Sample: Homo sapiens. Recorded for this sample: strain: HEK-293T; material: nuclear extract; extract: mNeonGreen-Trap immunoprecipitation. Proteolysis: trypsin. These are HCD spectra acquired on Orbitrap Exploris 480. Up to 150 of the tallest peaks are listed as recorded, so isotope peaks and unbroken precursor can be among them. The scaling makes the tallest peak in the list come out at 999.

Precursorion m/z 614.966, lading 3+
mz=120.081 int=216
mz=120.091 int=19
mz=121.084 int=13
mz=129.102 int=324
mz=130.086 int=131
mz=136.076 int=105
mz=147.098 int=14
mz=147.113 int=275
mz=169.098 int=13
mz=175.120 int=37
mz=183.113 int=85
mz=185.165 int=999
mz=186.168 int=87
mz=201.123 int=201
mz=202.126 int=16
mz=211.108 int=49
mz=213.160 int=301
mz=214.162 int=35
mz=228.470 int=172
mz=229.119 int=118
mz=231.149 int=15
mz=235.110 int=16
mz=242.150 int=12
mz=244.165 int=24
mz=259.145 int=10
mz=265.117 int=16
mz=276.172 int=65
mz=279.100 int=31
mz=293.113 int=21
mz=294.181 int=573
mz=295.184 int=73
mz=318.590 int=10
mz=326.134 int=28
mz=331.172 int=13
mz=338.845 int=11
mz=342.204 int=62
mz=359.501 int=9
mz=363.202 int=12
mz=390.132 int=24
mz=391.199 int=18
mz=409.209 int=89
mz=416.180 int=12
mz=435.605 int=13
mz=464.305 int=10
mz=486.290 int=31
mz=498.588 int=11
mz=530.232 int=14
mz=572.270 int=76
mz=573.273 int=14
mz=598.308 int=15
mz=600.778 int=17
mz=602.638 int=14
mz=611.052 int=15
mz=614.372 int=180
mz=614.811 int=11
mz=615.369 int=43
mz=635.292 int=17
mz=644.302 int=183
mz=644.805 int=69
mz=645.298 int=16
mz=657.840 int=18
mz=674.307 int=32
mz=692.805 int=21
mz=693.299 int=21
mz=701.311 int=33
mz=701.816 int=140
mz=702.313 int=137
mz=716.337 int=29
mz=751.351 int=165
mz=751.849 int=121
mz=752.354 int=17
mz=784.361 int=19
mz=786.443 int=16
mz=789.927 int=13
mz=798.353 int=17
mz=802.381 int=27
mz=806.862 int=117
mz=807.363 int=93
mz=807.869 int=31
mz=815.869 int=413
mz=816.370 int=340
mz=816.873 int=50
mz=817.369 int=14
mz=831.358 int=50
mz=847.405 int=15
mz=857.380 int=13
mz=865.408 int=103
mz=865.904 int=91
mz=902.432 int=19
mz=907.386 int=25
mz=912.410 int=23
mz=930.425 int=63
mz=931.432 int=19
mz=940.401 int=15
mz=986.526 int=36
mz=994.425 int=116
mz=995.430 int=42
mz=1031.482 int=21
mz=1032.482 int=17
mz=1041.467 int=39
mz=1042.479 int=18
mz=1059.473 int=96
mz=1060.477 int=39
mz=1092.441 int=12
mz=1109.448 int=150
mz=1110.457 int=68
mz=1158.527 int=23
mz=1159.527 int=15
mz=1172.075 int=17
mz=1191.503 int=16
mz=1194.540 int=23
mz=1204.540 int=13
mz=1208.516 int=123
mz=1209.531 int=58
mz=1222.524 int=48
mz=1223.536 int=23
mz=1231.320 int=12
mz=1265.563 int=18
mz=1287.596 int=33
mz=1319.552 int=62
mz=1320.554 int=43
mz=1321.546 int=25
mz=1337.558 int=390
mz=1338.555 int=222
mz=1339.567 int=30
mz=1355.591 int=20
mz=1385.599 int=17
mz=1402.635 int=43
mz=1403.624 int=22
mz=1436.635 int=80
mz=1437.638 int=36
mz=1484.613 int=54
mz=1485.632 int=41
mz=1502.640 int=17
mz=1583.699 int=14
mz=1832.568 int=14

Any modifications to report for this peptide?
No reportable modification.

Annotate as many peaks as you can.
147.113 is y1; 294.181 is y2; 409.209 is y3; 572.270 is y4; 701.311 is y5; 600.778 is y9^2; 1287.596 is y10; 644.302 is y10^2; 1402.635 is y11; 701.816 is y11^2; 751.351 is y12^2; 815.869 is y13^2; 865.408 is y14^2; 213.160 is b2; 342.204 is b3; 129.102 is y1-H2O; 130.086 is y1-NH3; 276.172 is y2-H2O; 391.199 is y3-H2O; 940.401 is y7-NH3; 635.292 is y10-H2O^2; 1385.599 is y11-NH3; 692.805 is y11-H2O^2; 693.299 is y11-NH3^2; 806.862 is y13-H2O^2; 185.165 is a2; 201.123 is internal VE-CO; 211.108 is internal VE-H2O; 229.119 is internal VE; 265.117 is internal EY-CO; 279.100 is internal YD; 293.113 is internal EY; 331.172 is internal SSR; 120.081 is Imm-F; 136.076 is Imm-Y; 121.084 is Imm-F iso1; 186.168 is a2 iso1; 202.126 is internal VE-CO iso1; 214.162 is b2 iso1; 295.184 is y2 iso1; 573.273 is y4 iso1; 644.805 is y10^2 iso1; 702.313 is y11^2 iso1; 751.849 is y12^2 iso1; 752.354 is y12^2 iso2; 807.363 is y13-H2O^2 iso1; 807.869 is y13-H2O^2 iso2; 816.370 is y13^2 iso1; 816.873 is y13^2 iso2; 817.369 is y13^2 iso3; 865.904 is y14^2 iso1

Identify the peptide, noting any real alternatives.
LVEVDSSRQQEYDFK - firm, 99%

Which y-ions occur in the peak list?
y1, y2, y3, y4, y5, y9, y10, y11, y12, y13 and y14.

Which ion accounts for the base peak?
m/z 185.165, ion a2, the first 2 residues (LV), charge 1+, minus CO.

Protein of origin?
Lamin-B2 (LMNB2, Q03252), residues 241 to 255.

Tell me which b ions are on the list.
b2 and b3.